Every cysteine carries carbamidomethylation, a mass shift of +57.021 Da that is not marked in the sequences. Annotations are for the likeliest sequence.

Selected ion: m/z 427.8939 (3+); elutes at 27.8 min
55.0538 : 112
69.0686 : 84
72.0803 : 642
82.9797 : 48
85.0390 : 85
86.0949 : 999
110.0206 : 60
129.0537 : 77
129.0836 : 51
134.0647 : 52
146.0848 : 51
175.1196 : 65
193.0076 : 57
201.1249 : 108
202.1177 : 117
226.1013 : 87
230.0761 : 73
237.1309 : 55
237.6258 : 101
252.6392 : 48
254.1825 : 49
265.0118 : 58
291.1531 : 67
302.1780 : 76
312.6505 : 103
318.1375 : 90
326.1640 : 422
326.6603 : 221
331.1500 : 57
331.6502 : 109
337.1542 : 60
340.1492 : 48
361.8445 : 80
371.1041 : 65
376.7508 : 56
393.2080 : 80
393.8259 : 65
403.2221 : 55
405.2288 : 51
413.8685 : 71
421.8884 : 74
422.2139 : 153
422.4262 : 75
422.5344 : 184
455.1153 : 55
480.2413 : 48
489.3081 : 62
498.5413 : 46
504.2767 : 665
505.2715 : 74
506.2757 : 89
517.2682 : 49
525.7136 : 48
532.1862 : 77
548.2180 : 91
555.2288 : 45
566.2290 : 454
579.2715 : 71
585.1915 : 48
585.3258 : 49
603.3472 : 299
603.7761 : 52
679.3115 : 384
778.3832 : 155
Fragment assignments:
175.1196 → y1
403.2221 → y3
202.1177 → y3 2+
504.2767 → y4
252.6392 → y4 2+
603.3472 → y5
302.1780 → y5 2+
566.2290 → b6
679.3115 → b7
778.3832 → b8
585.3258 → y5-H2O
548.2180 → b6-H2O
331.1500 → b7-H2O 2+
331.6502 → b7-NH3 2+
421.8884 → prec-H2O 3+
422.2139 → prec-NH3 3+
201.1249 → int VT
230.0761 → int ND
72.0803 → immonium V
86.0949 → immonium L/I
Sequence: AGHANDIVTVER, 0.90
Modified residues: none | Molecular formula: C53H88N18O19 | Theoretical neutral mass: 1280.6473 Da | Precursor mass error: +9.8 ppm | Share of listed intensity explained: 57% | Backbone bonds with an ion: 5 of 11 | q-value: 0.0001 | From protein: DUF2110 family protein (HFX_1188, I3R3U1) | Organism: Haloferax mediterranei | Residues the ladder does not order: A1-D6, V10-E11

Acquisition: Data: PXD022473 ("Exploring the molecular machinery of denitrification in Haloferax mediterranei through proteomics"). The sample was obtained from Haloferax mediterranei ATCC 33500. Recorded for this sample: strain: R-4 (ATCC 33500); material: membrane fraction (detergent micelles); genotype: wild type; treatment: anaerobic with 50 mM nitrate (denitrifying); time: 6 days anaerobic incubation; medium: 20% salt water with 0.5% yeast extract; extract: Triton X-100 solubilised membrane proteins; method: reversed-phase peptide LC, positive ESI QTOF, Auto MS/MS. Peptides were generated by digestion with trypsin. Fragmentation used: CID.